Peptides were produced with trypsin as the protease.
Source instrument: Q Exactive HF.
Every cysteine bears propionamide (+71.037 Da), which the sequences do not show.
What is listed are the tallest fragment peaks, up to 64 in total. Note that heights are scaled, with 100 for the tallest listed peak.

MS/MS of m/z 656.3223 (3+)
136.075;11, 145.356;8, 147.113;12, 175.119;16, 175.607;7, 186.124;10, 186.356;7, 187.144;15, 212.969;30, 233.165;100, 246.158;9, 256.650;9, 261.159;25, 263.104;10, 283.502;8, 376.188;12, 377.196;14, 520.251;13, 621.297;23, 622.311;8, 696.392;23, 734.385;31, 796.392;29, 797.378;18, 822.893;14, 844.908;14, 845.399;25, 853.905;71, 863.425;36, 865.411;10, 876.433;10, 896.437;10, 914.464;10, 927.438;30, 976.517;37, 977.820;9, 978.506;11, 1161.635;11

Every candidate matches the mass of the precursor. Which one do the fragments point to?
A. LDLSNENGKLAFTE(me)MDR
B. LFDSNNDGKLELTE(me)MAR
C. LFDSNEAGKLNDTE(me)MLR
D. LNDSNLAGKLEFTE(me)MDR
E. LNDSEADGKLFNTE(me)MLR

B, sequence LFDSNNDGKLELTE(me)MAR.

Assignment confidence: high, 90%
Interpreted peaks:
- y(1) +R, 175.119
- y(2) +A, 246.158
- y(3) +M, 377.196
- y(4) +E(me), 520.251
- y(5) +T, 621.297
- y(6) +L, 734.385
- y(7) +E, 863.425
- y(8) +L, 976.517
- y(10) +GK, 1161.635
- y(14)^2, 796.392
- y(15)^2 +D, 853.905
- y(16)^2 +F, 927.438
- b(2) +LF, 261.159
- b(3) +D, 376.188
- y(15)-H2O^2, 844.908
- y(15)-NH3^2, 845.399
- a(2), 233.165
- int GK, 186.124
- int FD, 263.104